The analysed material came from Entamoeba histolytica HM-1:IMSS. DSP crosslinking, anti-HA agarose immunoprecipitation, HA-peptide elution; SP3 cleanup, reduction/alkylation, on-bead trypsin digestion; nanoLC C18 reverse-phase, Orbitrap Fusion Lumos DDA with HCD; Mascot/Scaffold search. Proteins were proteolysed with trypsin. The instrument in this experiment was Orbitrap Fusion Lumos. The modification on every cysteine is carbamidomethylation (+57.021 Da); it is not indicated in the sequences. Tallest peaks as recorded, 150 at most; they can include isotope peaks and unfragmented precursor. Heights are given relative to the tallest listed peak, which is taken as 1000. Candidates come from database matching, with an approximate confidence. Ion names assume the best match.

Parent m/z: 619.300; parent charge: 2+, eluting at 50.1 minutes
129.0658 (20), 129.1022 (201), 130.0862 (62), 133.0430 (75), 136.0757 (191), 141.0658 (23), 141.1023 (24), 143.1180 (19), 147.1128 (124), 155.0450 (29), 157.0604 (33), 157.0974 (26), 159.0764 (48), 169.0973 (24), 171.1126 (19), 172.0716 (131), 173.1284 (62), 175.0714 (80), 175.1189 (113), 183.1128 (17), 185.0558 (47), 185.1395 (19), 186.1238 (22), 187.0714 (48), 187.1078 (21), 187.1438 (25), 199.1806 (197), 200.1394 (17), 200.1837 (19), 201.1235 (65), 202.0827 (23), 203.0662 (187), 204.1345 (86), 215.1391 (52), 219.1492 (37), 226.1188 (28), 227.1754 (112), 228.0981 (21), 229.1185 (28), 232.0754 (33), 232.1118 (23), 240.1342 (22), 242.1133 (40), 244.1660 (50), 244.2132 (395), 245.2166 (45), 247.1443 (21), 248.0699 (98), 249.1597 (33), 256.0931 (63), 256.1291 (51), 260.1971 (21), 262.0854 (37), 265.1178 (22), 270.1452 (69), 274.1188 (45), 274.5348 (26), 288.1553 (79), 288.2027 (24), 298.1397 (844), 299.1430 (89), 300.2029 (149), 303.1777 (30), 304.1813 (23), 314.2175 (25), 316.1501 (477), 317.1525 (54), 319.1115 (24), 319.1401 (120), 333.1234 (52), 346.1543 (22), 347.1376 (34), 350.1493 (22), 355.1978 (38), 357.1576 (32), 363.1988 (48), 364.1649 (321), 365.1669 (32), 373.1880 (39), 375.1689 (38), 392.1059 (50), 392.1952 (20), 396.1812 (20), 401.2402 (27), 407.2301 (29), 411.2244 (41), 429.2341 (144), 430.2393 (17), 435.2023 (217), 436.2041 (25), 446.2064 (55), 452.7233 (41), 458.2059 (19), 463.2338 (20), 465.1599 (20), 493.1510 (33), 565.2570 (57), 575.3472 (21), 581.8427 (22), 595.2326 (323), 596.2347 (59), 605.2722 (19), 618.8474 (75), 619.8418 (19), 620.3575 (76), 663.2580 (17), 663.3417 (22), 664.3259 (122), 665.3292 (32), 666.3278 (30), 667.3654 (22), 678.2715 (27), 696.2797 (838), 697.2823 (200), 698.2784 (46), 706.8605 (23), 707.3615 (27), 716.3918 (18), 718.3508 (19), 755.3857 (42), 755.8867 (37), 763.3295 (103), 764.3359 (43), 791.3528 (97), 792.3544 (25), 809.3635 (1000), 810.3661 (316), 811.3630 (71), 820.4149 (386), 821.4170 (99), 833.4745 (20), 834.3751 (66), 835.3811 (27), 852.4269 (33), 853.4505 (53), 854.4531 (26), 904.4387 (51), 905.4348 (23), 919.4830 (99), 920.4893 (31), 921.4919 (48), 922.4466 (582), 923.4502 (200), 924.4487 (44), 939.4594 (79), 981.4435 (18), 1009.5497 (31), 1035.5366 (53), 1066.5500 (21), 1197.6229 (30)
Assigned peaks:
147.1128 y1 +K
204.1345 y2 +G
364.1649 y3 +C
435.2023 y4 +A
595.2326 y5 +C
696.2797 y6 +T
809.3635 y7 +L
922.4466 y8 +I
1035.5366 y9 +I
203.0662 b2 +DS
316.1501 b3 +I
429.2341 b4 +I
129.1022 y1-18
130.0862 y1-17
186.1238 y2-18
187.1078 y2-17
346.1543 y3-18
347.1376 y3-17
678.2715 y6-18
791.3528 y7-18
396.1812 y7-18^2+
904.4387 y8-18
452.7233 y8-18^2+
185.0558 b2-18
298.1397 b3-18
411.2244 b4-18
175.0714 a2
288.1553 a3
401.2402 a4
173.1284 internal-SI-28
183.1128 internal-SI-18
187.1438 internal-LT-28
199.1806 internal-II-28
201.1235 internal-SI
215.1391 internal-LT
227.1754 internal-II
232.0754 internal-CA
262.0854 internal-TC
333.1234 internal-TCA
357.1576 internal-LTC-18
375.1689 internal-LTC
392.1059 internal-CAC
446.2064 internal-LTCA
493.1510 internal-TCAC
133.0430 C(cam) immonium
200.1837 internal-II-28 M+1
299.1430 b3-18 M+1
317.1525 b3 M+1
365.1669 y3 M+1
430.2393 b4 M+1
436.2041 y4 M+1
596.2347 y5 M+1
697.2823 y6 M+1
792.3544 y7-18 M+1
810.3661 y7 M+1
811.3630 y7 M+2
905.4348 y8-18 M+1
923.4502 y8 M+1
924.4487 y8 M+2
Rank 1: DSIILTCACGK
ID confidence: very strong
Alternative assignments: none
Modified residues: only the fixed ones
Molecular formula: C50H88N14O18S2
Share of listed intensity explained: 64%
Bonds covered: 9 of 10
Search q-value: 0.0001
Observed mass: 1236.585 Da
Stretches of unproven order: D1-S2
Another precursor seems to contribute: GNFVGVVSDSTR (2+), giving b2 172.0716, y1 175.1189, b3 319.1401, y3 363.1988, y5 565.2570, y6 664.3259, y8 820.4149, y9 919.4830, y10 1066.5500